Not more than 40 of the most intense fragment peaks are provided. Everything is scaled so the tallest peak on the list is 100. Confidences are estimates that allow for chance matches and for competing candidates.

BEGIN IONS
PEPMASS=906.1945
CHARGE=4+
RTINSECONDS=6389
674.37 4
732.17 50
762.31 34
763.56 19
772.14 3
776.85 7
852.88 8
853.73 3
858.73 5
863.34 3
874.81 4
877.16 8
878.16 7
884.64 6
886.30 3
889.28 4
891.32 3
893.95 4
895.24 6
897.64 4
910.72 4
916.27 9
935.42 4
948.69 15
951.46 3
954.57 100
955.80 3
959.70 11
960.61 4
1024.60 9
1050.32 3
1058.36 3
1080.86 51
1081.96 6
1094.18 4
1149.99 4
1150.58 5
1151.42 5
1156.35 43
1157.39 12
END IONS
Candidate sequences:
#1 [TMT6plex]-LNW[Trp->Kynurenin]DDRTVNDLEDSYGQQWTYEQRK[TMT6plex]: unlikely, 35%
Measured neutral mass: 3620.749 Da
Ion assignments:
* 732.17 = b10^2+
* 762.31 = b4
* 852.88 = b12^2+
* 916.27 = y20^3+
* 959.70 = y13^2+
* 1080.86 = y15^2+

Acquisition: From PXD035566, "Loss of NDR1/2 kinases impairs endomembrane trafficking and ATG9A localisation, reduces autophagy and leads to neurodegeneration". The analysed material came from Mus musculus. The sample: strain: C57BL/6J background; material: hippocampus; time: postnatal day 20; extract: total proteome (phospho-enrichment flow-through), high-pH reversed-phase fraction; tmt mix: 5 control and 5 Ndr1/2 double knockout hippocampi; fraction: high-pH fraction 4. Proteolysis: trypsin. Acquired on Orbitrap Eclipse with CID. MS2 resolution: low (0.5 m/z tolerance).